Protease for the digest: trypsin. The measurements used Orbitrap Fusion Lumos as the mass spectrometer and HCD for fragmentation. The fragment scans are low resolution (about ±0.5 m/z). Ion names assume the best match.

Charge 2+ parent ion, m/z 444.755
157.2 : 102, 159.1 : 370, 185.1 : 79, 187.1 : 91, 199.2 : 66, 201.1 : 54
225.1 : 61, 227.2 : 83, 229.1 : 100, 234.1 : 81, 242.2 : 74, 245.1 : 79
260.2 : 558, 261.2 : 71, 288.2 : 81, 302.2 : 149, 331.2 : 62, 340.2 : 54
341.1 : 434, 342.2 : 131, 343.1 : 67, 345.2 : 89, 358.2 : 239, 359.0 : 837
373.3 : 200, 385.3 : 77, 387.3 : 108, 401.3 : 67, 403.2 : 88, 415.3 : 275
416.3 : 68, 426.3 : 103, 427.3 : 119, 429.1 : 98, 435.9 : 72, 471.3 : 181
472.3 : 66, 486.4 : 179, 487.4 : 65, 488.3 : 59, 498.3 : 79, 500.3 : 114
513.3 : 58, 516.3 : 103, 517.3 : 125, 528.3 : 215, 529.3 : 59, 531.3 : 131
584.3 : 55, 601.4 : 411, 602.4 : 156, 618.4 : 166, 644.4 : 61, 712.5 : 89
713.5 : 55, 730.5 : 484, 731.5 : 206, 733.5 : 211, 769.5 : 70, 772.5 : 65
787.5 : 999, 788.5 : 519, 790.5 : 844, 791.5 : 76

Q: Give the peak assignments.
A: y7 = 787.5 | y2 = 260.2 | y7 isotope = 788.5 | y6 = 730.5 | y5 = 601.4 | b2 = 159.1 | y6 isotope = 731.5 | y3 = 373.3 | y4 = 486.4 | y5 isotope = 602.4 | b5 = 516.3 | y6-18 = 712.5 | b4 = 403.2 | b3 = 288.2 | b5-18 = 498.3 | y2-18 = 242.2 | precursor-18^2+ = 435.9 | y7-18 = 769.5 | y4 isotope = 487.4 | y5-17 = 584.3

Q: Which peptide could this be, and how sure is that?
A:
  TGEDLIIK, 99%

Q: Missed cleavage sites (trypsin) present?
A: The peptide contains none.

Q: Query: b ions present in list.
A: b2, b3, b4 and b5.

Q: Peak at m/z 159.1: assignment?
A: The m/z 159.1 peak is b2, meaning the first 2 residues (TG), charge 1+.